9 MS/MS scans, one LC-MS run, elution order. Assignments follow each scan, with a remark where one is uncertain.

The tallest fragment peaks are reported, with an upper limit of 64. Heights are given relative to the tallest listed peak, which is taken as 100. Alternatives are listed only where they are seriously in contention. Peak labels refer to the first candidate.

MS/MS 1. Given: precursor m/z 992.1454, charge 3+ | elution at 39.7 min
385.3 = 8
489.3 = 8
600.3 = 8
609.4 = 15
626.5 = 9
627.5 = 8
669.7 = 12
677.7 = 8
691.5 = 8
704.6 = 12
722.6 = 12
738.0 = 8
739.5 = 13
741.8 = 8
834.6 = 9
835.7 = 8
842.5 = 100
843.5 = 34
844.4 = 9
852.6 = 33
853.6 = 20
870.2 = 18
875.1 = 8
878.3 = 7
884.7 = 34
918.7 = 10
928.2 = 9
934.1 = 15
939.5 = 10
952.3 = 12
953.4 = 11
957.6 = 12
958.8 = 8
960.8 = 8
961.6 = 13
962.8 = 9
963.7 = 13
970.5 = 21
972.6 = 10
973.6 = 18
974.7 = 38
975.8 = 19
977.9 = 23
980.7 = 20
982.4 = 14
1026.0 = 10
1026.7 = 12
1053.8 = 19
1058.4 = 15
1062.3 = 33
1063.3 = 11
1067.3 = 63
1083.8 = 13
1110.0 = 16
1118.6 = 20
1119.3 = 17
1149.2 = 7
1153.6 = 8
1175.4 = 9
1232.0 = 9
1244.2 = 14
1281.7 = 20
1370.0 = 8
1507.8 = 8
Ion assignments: 489.3 y4, 842.5 y7, 970.5 y8, 741.8 y12(2+), 870.2 y14(2+), 934.1 y15(2+), 1062.3 y17(2+), 1118.6 y18(2+), 1175.4 y19(2+), 1232.0 y20(2+), 385.3 b3, 626.5 b5, 739.5 b6, 852.6 b7, 980.7 b8, 875.1 b14(2+), 1067.3 b17(2+), 1370.0 b22(2+), 600.3 y5-NH3, 609.4 b5-NH3, 722.6 b6-NH3, 834.6 b7-H2O, 963.7 b8-NH3, 738.0 b12-H2O(2+), 1058.4 b17-H2O(2+), 843.5 y7 13C, 853.6 b7 13C
Assignment: QQQQLLIQQQQQQQQQQPQQN[Deamidated]HMS
Confidence: 65%
Also possible: QQQQLLIQQQQQQQQQQPQQ[Deamidated]NHMS (20%); QQQQLLIQQQQQQQQQQPQ[Deamidated]QNHMS (10%)
From protein: Protein lin-7 homolog A (Lin7a, Q8JZS0)

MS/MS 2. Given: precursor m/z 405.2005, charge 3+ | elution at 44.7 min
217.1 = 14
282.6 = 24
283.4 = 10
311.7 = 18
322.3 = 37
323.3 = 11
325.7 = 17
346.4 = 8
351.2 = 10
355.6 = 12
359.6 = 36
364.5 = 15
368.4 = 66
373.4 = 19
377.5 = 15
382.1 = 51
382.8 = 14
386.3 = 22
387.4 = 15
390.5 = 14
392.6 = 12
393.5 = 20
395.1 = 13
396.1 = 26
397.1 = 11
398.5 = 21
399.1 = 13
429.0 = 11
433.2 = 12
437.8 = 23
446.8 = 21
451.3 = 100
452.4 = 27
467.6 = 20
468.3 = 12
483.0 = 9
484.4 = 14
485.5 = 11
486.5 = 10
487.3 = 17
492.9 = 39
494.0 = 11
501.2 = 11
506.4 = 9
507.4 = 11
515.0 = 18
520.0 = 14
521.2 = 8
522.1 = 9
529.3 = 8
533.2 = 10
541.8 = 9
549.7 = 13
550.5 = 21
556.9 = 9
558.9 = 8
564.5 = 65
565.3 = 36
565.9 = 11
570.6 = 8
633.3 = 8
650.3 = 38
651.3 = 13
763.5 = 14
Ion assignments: 322.3 y2, 451.3 y3, 564.5 y4, 364.5 y5(2+), 429.0 y6(2+), 492.9 y7(2+), 487.3 b4, 650.3 b5, 325.7 b5(2+), 382.1 b6(2+), 446.8 b7(2+), 452.4 y3 13C, 651.3 b5 13C
Assignment: N[Deamidated]NKEYLEFR
Confidence: 50%
Also possible: NN[Deamidated]KEYLEFR (45%)
From protein: Protein NipSnap homolog 1 (Nipsnap1, O55125)

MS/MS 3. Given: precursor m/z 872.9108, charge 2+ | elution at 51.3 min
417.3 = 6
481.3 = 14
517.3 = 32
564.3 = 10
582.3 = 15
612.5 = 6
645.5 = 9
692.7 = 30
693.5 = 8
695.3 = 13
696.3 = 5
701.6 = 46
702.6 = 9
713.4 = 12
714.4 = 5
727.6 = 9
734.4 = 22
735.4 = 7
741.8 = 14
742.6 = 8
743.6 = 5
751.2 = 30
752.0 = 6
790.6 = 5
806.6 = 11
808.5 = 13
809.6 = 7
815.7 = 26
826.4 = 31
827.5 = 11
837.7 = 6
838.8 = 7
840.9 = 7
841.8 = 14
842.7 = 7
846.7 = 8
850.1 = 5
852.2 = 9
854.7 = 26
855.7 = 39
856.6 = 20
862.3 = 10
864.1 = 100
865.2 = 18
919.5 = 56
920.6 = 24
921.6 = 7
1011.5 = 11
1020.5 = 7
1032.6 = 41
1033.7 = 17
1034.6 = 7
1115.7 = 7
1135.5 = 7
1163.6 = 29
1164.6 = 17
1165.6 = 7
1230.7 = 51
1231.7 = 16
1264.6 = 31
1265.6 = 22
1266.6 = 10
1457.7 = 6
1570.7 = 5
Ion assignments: 417.3 y3, 734.4 y6, 862.3 y7, 919.5 y8, 1032.6 y9, 1163.6 y10, 1264.6 y11, 701.6 y12(2+), 751.2 y13(2+), 815.7 y14(2+), 481.3 b4, 582.3 b5, 713.4 b6, 826.4 b7, 1011.5 b9, 1457.7 b13, 1570.7 b14, 806.6 y14-H2O(2+), 564.3 b5-H2O, 695.3 b6-H2O, 808.5 b7-H2O, 864.1 precursor-H2O(2+), 714.4 b6 13C, 735.4 y6 13C, 809.6 b7-H2O 13C, 827.5 b7 13C, 920.6 y8 13C, 1033.7 y9 13C, 1164.6 y10 13C, 1265.6 y11 13C
Assignment: N[Deamidated]EVHTMLGQSTEEIR
Confidence: 90%
Also possible: nothing close
Modified residues: deamidation on N1 | Calculated monoisotopic mass: 1743.8098 Da | Error: -1.6 ppm | Backbone bonds with an ion: 12 of 14 | From protein: Apolipoprotein E (Apoe, P08226) | Residues the ladder does not order: S10-E12

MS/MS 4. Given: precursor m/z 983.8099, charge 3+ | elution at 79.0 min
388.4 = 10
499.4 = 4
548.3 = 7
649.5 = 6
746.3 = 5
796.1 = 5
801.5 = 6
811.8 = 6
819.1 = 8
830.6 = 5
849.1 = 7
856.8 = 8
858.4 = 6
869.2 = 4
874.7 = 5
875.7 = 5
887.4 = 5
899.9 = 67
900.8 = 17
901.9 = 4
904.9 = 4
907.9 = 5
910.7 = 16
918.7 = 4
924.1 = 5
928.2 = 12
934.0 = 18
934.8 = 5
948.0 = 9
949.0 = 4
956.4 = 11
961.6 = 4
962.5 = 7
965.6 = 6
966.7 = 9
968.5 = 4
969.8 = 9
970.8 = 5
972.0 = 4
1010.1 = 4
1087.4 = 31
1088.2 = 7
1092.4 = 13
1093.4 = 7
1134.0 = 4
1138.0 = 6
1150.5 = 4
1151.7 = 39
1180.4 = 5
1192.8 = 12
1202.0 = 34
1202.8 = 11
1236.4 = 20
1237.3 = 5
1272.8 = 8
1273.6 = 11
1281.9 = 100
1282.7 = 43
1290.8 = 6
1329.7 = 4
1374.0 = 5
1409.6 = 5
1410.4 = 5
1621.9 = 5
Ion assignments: 388.4 y4, 548.3 y5, 649.5 y6, 856.8 b8, 969.8 b9, 746.3 b14(2+), 1621.9 b15, 811.8 b15(2+), 1087.4 b20(2+), 1202.0 b22(2+), 1281.9 b23(2+), 1374.0 b25(2+), 1409.6 b26(2+), 948.0 b18-H2O(2+), 1192.8 b22-H2O(2+), 1272.8 b23-H2O(2+), 970.8 b9 13C
Assignment: RPYGVGLLIAGYDDMGPHIFQTC[Carbamidomethyl]PSAN
Confidence: 75%
Also possible: nothing close

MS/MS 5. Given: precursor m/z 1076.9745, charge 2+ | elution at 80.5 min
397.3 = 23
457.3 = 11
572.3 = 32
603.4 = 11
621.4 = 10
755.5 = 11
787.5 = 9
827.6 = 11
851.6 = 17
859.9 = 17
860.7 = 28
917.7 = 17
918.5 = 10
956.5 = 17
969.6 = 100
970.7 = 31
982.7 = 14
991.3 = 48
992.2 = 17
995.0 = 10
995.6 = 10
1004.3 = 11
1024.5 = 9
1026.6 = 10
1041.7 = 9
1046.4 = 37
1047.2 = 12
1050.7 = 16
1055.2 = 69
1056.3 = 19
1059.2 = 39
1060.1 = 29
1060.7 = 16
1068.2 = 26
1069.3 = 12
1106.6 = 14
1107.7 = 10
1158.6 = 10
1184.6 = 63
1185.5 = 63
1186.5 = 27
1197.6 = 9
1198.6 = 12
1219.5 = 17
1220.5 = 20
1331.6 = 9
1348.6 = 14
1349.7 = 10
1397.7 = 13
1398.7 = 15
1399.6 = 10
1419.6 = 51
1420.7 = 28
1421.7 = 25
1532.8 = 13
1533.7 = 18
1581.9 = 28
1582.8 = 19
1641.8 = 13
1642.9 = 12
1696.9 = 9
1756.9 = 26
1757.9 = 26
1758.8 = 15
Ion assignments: 397.3 y3, 755.5 y6, 969.6 y8, 1197.6 y10, 1397.7 y12, 1581.9 y14, 1696.9 y15, 917.7 y16(2+), 991.3 y17(2+), 1026.6 y18(2+), 457.3 b4, 572.3 b5, 956.5 b9, 1184.6 b11, 1398.7 b13, 1641.8 b15, 1756.9 b16, 1068.2 precursor-H2O(2+), 970.7 y8 13C, 1399.6 b13 13C, 1582.8 y14 13C, 1642.9 b15 13C, 1757.9 b16 13C
Assignment: TAFDDAIAELDTLNEDSYK + a sodium ion in place of a proton (+21.982 Da) (site open)
Confidence: 90%
Also possible: nothing close
From protein: 14-3-3 protein gamma (Ywhag, P61982)

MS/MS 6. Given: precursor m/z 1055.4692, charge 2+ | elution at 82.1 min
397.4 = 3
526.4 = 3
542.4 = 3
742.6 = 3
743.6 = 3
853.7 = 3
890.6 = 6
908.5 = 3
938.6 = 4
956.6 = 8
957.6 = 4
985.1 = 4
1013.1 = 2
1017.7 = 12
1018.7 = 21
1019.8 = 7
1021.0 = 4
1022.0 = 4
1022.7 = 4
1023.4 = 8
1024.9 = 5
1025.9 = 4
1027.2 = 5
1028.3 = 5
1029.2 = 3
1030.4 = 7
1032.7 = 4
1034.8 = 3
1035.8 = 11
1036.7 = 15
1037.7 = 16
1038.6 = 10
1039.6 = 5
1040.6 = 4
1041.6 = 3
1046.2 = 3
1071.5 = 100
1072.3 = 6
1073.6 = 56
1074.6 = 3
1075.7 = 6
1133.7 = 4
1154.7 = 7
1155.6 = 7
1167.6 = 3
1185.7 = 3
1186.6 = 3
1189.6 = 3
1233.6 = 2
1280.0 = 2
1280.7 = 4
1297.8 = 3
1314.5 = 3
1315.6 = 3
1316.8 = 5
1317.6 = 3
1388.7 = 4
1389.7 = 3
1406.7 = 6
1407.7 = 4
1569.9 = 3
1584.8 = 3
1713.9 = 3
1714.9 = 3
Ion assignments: 397.4 y3, 526.4 y4, 742.6 y6, 956.6 y8, 1071.5 y9, 542.4 b5, 1154.7 b11, 1584.8 b15, 1713.9 b16, 938.6 y8-H2O, 1167.6 y10-NH3, 908.5 b9-H2O, 957.6 y8 13C, 1072.3 y9 13C, 1714.9 b16 13C
Assignment: AAFDDAIAELDTLSEESYK with a sodium ion in place of a proton (+21.982 Da); the site is not settled
Confidence: 25%
Also possible: nothing close

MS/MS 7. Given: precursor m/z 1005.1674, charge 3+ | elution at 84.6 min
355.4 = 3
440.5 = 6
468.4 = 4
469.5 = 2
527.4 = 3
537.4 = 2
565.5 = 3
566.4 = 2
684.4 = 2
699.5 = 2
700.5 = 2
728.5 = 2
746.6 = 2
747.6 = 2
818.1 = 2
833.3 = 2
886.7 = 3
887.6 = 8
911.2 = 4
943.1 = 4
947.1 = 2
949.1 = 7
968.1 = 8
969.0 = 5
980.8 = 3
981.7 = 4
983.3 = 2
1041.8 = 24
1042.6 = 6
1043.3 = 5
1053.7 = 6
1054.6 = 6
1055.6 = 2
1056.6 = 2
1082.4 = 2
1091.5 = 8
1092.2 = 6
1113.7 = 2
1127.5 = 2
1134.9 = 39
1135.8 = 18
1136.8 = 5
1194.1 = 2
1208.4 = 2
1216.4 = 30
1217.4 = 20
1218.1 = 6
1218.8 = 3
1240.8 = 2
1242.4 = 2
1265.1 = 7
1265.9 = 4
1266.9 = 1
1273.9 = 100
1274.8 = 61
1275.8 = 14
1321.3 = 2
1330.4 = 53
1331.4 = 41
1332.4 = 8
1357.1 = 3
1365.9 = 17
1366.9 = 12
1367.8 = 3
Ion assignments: 1053.7 y9, 527.4 y9(2+), 1041.8 y17(2+), 1091.5 y18(2+), 1134.9 y19(2+), 1216.4 y20(2+), 1330.4 y22(2+), 1365.9 y23(2+), 355.4 b4, 1273.9 y21(2+) or b22(2+)
Assignment: LGLALNYSVFYYEIQN[Deamidated]APEQAC[Carbamidomethyl]HLAK
Confidence: 40%
Also possible: LGLALN[Deamidated]YSVFYYEIQNAPEQAC[Carbamidomethyl]HLAK (15%); LGLALNYSVFYYEIQ[Deamidated]NAPEQAC[Carbamidomethyl]HLAK (15%); LGLALNYSVFYYEIQNAPEQ[Deamidated]AC[Carbamidomethyl]HLAK (10%)

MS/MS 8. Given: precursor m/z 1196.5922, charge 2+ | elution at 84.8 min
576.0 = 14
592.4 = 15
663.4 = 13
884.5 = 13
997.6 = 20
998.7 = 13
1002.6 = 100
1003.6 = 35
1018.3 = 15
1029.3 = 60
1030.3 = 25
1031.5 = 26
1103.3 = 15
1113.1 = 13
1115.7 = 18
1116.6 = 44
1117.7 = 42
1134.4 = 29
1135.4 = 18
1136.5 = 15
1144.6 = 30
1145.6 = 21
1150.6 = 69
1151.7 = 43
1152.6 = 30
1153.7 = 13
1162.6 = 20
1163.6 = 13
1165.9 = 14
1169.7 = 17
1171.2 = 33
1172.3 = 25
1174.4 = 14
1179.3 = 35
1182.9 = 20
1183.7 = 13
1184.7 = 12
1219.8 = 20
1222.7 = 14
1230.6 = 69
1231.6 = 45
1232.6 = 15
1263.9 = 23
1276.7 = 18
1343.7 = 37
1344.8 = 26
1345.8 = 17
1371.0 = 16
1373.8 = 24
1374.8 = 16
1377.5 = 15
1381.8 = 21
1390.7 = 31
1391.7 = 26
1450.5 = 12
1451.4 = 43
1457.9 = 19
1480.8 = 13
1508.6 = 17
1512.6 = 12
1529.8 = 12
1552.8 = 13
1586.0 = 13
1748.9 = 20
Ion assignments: 592.4 y5, 663.4 y6, 1002.6 y9, 1116.6 y10, 1230.6 y11, 1343.7 y12, 1586.0 y14, 1748.9 y15, 1162.6 b9, 1276.7 b10, 1390.7 b11, 1031.5 b8-H2O, 1144.6 b9-H2O, 1003.6 y9 13C, 1145.6 b9-H2O 13C, 1163.6 b9 13C, 1231.6 y11 13C, 1344.8 y12 13C, 1391.7 b11 13C
Assignment: FSVFYYEILNNPELAC[Carbamidomethyl]TLAK
Confidence: 90%
Also possible: nothing close
Modified residues: carbamidomethylation on C16 | Calculated monoisotopic mass: 2391.1821 Da | Error: -5.1 ppm | Backbone bonds with an ion: 8 of 19 | From protein: 14-3-3 protein theta (Ywhaq, P68254) | Residues the ladder does not order: F1-Y5, E7-I8, P12-L14, C16-K20

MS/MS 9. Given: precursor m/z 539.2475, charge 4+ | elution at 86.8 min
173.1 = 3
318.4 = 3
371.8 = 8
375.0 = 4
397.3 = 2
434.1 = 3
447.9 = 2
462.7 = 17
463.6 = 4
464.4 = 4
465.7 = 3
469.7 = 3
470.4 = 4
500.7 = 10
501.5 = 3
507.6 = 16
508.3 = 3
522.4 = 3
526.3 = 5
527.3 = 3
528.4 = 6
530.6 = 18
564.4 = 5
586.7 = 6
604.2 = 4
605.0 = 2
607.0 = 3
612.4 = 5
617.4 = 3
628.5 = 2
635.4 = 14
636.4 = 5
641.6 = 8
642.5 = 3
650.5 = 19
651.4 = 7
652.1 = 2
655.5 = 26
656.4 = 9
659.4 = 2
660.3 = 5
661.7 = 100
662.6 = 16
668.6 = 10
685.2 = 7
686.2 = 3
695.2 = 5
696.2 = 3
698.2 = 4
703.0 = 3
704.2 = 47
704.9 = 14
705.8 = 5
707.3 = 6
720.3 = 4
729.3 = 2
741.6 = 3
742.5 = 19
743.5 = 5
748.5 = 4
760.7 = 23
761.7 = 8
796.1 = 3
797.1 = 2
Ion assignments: 397.3 y3, 526.3 y4, 655.5 y5, 742.5 y6, 668.6 y11(2+), 704.2 y12(2+), 760.7 y13(2+), 173.1 b2, 564.4 b5, 635.4 b6, 748.5 b7, 650.5 b12(2+), 636.4 b6 13C, 656.4 y5 13C, 743.5 y6 13C
Assignment: TAFDEAIAELDTLSEESYK and a sodium ion in place of a proton (+21.982 Da), position not fixed by the fragments
Confidence: 90%
Also possible: nothing close
From protein: 14-3-3 protein zeta/delta (Ywhaz, P63101)

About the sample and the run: The biological material was derived from Mus musculus. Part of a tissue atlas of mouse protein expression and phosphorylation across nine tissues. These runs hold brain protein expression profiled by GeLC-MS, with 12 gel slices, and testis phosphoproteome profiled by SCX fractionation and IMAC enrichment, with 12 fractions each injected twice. The sample: run type: fraction series; material: brain; extract: whole proteome, in-gel tryptic digest; fraction: 10. Digested with trypsin. Instrument: LTQ Orbitrap, CID. Fragment tolerance: 0.5 m/z.